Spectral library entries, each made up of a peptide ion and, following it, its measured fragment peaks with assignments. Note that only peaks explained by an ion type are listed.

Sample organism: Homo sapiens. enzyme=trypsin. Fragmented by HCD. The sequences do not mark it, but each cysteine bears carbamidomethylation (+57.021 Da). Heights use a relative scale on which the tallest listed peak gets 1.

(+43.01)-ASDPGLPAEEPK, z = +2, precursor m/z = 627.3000
129.102 0.09 "y1-H2O+"
147.112 0.07 "y1+"
155.081 0.25 "PG internal"
169.097 0.06 "PA internal"
184.071 0.09 "b2-H2O+"
202.082 0.06 "b2+"
213.086 0.06 "DP internal"
244.165 0.22 "y2+"
268.165 0.16 "PGL internal"
270.108 0.08 "DPG internal"
298.139 0.08 "PAE internal"
299.098 0.09 "b3-H2O+"
317.109 0.06 "b3+"
355.197 0.10 "y3-H2O+"
427.182 0.25 "PAEE internal"
469.253 0.23 "y9++"
471.178 0.06 "b5+"
573.288 0.05 "y5+"
670.339 1.00 "y6+"
783.427 0.07 "y7+"
840.444 0.15 "y8+"
937.498 0.53 "y9+"
Conf.: 0.99

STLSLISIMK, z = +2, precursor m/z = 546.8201
129.102 0.11 "y1-H2O+"
147.113 0.15 "y1+"
161.092 0.36 "a2+"
171.076 0.16 "b2-H2O+"
173.128 0.14 "LS-CO internal"
189.087 0.42 "b2+"
201.123 0.23 "LS internal"
278.153 0.24 "y2+"
284.161 0.30 "b3-H2O+"
296.197 0.15 "LSL-H2O internal"
314.208 0.14 "LSL internal"
371.193 0.10 "b4-H2O+"
391.237 0.10 "y3+"
401.238 0.07 "SLIS internal"
478.266 0.35 "y4+"
591.353 0.36 "y5+"
704.437 0.30 "y6+"
791.468 1.00 "y7+"
904.553 0.46 "y8+"
Conf.: 0.99

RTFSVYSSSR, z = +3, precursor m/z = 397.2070
112.088 0.05 "imm R-NH3"
120.082 0.16 "imm F"
136.077 1.00 "imm Y"
158.094 0.06 "y1-NH3+"
175.120 0.17 "y1+"
245.126 0.06 "y2-NH3+"
262.153 0.08 "y2+"
349.185 0.16 "y3+"
405.228 0.09 "b3+"
418.207 0.05 "y4-H2O+"
436.218 0.74 "y4+"
464.265 0.14 "a4+"
474.249 0.33 "b4-H2O+"
492.260 0.52 "b4+"
563.334 0.52 "a5+"
581.272 0.10 "y5-H2O+"
591.329 0.39 "b5+"
599.283 0.63 "y5+"
Conf.: 0.99